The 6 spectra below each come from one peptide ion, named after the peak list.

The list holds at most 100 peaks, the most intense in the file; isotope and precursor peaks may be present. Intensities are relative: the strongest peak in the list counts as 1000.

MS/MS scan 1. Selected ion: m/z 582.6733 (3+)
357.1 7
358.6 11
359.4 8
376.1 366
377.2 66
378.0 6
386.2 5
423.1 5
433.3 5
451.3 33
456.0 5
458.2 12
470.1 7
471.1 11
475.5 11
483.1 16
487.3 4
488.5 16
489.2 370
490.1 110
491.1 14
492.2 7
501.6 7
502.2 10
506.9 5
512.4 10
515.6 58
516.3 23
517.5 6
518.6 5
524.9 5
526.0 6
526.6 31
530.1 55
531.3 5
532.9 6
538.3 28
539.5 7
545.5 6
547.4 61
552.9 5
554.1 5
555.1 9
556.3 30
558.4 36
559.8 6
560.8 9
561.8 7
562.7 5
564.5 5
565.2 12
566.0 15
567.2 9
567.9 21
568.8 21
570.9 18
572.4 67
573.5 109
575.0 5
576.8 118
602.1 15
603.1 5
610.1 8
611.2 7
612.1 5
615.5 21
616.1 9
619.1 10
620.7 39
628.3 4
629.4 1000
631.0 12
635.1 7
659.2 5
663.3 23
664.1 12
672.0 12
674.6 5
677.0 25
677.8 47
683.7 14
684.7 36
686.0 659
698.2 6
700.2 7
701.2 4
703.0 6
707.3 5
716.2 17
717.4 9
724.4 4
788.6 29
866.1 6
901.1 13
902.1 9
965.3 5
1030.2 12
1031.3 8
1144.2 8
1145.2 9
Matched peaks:
y1 +K[+229.1629]	376.1
y2 +I	489.2
b3 +[+229.1629]-NDV	558.4
b5 +TE	788.6
b6(2+) +L	451.3
b9(2+) +ENL	629.4
b10(2+) +I	686.0
b10-H2O(2+)	677.0
precursor-H2O(3+)	576.8
y1 M+1	377.2
y2 M+1	490.1
Call: [+229.1629]-NDVTELENLIK[+229.1629], probability 99%
Modified residues: a TMT 6/10/11-plex tag on the N-terminus and a TMT 6/10/11-plex tag on K11
Chemical formula: C71[13C]8H134N16[15N]2O25

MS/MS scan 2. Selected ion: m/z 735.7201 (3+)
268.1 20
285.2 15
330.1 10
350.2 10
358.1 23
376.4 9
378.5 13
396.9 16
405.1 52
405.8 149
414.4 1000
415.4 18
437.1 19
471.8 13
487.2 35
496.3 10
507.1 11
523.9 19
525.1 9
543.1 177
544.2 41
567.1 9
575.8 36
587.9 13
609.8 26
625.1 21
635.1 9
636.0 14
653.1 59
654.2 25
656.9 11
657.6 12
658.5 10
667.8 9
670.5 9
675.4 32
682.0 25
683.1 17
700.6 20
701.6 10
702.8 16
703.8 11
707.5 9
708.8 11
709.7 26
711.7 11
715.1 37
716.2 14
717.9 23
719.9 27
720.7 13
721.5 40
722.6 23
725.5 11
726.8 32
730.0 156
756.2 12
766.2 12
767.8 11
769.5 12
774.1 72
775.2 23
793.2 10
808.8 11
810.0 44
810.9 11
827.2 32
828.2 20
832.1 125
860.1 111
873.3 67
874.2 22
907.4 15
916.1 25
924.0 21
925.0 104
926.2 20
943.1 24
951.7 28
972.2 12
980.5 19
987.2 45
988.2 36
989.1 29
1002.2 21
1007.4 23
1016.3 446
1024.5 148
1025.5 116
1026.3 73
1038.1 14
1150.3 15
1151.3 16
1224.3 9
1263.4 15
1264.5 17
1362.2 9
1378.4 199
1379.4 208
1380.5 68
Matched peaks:
y5	543.1
y7 +QR	827.2
y7(2+)	414.4
y10(2+) +YID	609.8
y15(2+)	860.1
b1 +[+229.1629]-Q	358.1
b2 +E	487.2
b5 +TSV	774.1
b6 +V	873.3
b7 +N	987.2
b8(2+) +Y	575.8
b10 +ID	1378.4
b12(2+) +QR	832.1
b16(2+)	1016.3
y6-NH3	682.0
y5 M+1	544.2
b5 M+1	775.2
y7 M+1	828.2
b6 M+1	874.2
b7 M+1	988.2
b10 M+1	1379.4
Call: [+229.1629]-QETSVVNYIDQRPAAER, probability 99%
Modified residues: a TMT 6/10/11-plex tag on the N-terminus
Chemical formula: C91[13C]4H154N27[15N]O32

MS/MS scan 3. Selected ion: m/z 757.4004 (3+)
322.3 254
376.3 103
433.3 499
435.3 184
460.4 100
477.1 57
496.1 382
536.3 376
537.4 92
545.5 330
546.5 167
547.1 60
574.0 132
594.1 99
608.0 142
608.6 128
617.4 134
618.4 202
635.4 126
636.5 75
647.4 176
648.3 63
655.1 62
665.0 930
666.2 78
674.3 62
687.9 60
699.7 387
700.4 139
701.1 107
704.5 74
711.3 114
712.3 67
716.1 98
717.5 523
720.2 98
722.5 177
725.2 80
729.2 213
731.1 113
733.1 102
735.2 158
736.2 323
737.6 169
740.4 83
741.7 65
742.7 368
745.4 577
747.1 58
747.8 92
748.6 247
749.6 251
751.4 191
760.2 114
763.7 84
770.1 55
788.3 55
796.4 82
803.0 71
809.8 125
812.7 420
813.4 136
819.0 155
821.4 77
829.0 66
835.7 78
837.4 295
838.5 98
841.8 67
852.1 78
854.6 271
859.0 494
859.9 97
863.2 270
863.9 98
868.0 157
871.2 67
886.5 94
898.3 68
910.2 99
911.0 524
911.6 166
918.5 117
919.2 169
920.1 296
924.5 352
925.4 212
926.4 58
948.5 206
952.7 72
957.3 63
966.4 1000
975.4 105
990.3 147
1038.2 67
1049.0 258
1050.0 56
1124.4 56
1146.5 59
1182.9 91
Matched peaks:
y2 +FR	322.3
y3 +I	435.3
y4 +T	536.3
y5 +V	635.4
y6 +S	722.5
y7 +D	837.4
y8 +S	924.5
y10 +SL	1124.4
y14(2+)	733.1
b3 +[+229.1629]-NSY	594.1
b9	1146.5
b9(2+)	574.0
b12(2+) +SLS	717.5
b15(2+) +DSV	868.0
b16(2+) +T	918.5
y5-NH3	618.4
y6-H2O	704.5
b5-H2O	788.3
b11-H2O(2+)	665.0
b15-H2O(2+)	859.0
b10(2+) or y5-H2O	617.4
y4 M+1	537.4
y7 M+1	838.5
y8 M+1	925.4
Call: [+229.1629]-NSYPDLAVGSLSDSVTIFR, probability 99%
Modified residues: a TMT 6/10/11-plex tag on the N-terminus
Chemical formula: C98[13C]4H161N24[15N]O33

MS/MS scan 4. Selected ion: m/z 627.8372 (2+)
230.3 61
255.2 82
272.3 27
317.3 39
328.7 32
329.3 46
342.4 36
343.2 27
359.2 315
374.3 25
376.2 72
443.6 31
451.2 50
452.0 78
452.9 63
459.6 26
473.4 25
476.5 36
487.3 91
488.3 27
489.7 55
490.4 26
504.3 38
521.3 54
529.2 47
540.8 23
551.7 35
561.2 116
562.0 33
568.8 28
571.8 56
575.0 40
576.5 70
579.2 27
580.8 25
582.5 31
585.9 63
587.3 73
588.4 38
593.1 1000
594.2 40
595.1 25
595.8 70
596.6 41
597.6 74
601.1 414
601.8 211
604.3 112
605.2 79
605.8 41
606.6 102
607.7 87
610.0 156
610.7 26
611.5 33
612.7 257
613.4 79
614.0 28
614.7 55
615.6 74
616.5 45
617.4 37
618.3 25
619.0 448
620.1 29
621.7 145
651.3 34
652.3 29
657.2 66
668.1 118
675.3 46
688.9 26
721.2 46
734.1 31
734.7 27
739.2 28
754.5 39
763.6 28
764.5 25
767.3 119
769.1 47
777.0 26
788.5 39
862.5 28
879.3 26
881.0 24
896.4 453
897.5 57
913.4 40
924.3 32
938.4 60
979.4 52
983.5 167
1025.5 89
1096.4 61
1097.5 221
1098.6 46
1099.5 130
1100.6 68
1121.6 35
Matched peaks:
y3 +SPR	359.2
y5 +VE	587.3
y8 +GFF	938.4
b3 +[+229.1629]-SGF	521.3
b4 +F	668.1
b5 +V	767.3
b6 +E	896.4
b7 +S	983.5
precursor-H2O(2+)	619.0
b6 M+1	897.5
Call: [+229.1629]-SGFFVESPR, probability 99%
Modified residues: a TMT 6/10/11-plex tag on the N-terminus
Chemical formula: C55[13C]4H88N13[15N]O16

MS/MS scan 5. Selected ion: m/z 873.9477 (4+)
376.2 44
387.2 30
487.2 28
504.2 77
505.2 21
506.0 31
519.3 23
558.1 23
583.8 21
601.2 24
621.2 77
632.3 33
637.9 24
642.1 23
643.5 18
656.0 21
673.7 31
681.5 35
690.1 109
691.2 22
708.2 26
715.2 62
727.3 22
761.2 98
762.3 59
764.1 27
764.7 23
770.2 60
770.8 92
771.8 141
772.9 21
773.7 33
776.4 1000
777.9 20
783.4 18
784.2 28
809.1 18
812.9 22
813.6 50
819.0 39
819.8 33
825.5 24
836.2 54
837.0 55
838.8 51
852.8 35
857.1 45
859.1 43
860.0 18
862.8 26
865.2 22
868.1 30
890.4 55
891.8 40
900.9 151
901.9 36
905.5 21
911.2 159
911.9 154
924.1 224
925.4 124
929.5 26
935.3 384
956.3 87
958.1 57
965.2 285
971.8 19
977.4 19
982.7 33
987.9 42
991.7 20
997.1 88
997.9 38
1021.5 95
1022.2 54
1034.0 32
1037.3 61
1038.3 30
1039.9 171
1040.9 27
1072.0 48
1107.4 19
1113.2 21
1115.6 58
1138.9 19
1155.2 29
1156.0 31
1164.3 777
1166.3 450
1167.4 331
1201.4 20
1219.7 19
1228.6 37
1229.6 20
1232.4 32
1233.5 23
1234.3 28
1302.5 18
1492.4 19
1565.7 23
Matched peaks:
y1 +K[+229.1629]	376.2
y2 +Q	504.2
y4 +AW	761.2
y5 +E	890.4
y10(2+)	771.8
y12(2+) +EE	900.9
y13(2+) +Q	965.2
y14(2+) +L	1021.5
y15(2+) +T	1072.0
y16(2+) +S	1115.6
y17(2+) +P	1164.3
y17(3+)	776.4
y18(2+) +E	1228.6
b2 +[+229.1629]-YI	506.0
b3 +D	621.2
b4 +S	708.2
b6 +TD	924.1
b7 +L	1037.3
b8 +E	1166.3
b14(2+)	911.2
b22(3+)	935.3
b23(3+) +W	997.1
b24(3+) +Q	1039.9
y3 or b4-H2O	690.1
y13-NH3(2+) or y13-H2O(2+)	956.3
y2 M+1	505.2
y4 M+1	762.3
b7 M+1	1038.3
b8 M+1	1167.4
Call: [+229.1629]-YIDSTDLEPSTLQEEPVRYHEAWQK[+229.1629], probability 99%
Modified residues: a TMT 6/10/11-plex tag on the N-terminus and a TMT 6/10/11-plex tag on K25
Chemical formula: C151[13C]8H240N36[15N]2O50

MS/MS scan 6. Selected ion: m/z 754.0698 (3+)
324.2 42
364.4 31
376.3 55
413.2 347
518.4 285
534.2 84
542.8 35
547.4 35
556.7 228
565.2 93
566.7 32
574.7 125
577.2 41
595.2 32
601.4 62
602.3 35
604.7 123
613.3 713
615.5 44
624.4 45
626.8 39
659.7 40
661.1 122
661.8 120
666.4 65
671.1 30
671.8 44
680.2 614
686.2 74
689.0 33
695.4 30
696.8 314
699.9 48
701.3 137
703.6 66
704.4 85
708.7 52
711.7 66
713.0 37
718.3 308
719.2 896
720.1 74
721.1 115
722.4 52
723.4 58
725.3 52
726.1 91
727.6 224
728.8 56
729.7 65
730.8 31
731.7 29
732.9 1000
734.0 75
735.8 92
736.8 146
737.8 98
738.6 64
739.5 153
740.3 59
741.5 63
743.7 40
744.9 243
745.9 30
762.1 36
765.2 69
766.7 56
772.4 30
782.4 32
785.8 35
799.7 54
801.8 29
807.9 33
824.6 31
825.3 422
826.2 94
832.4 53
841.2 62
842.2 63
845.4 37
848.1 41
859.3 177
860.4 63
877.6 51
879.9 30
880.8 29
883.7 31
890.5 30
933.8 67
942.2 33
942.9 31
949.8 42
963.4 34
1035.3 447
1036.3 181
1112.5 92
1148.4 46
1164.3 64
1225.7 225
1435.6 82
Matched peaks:
y4	534.2
y7 +PPP	825.3
y7(2+)	413.2
y9 +PL	1035.3
y9(2+)	518.4
y10 +L	1148.4
y10(2+)	574.7
y11(2+) +V	624.4
y13(2+) +PG	701.3
b4	661.1
b6 +PT	859.3
b9 +PGV	1112.5
b9(2+)	556.7
b10 +L	1225.7
b10(2+)	613.3
b12 +PL	1435.6
b12(2+)	718.3
b10-H2O(2+) or b10-NH3(2+)	604.7
y7 M+1	826.2
b6 M+1	860.4
y9 M+1	1036.3
Call: [+229.1629]-DTTNPTPGVLPLPPPQAC[+57.0215]R, probability 99%
Modified residues: a TMT 6/10/11-plex tag on the N-terminus and carbamidomethylation on C18
Chemical formula: C96[13C]4H163N26[15N]O30S

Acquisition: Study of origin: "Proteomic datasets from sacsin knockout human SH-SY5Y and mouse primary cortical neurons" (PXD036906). Derived from Mus musculus. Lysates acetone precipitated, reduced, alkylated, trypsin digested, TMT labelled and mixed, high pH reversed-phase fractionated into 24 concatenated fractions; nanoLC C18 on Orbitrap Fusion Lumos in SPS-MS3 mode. Enzyme used for proteolysis: trypsin. The peptide ions were fragmented by CID. Fragment m/z values are accurate only to about 0.5.